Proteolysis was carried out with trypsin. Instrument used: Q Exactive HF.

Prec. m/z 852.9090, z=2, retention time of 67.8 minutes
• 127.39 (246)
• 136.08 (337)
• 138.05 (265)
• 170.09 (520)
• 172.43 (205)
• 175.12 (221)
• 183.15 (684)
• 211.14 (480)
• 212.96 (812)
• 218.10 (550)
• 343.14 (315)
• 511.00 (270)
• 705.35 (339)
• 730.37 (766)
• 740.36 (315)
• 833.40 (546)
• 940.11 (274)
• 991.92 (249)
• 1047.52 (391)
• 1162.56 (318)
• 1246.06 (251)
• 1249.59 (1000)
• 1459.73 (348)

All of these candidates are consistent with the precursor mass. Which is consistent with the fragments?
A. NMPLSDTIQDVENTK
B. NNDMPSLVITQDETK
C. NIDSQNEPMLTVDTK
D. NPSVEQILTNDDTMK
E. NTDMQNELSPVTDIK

A (NMPLSDTIQDVENTK).

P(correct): 0.99
Marked peaks: y6 (705.35), y7 +Q (833.40), y10 +DTI (1162.56), y11 +S (1249.59), y13 +PL (1459.73), y13(2+) (730.37), b3 +NMP (343.14), a2 (218.10), int PL-CO (183.15), int PL (211.14)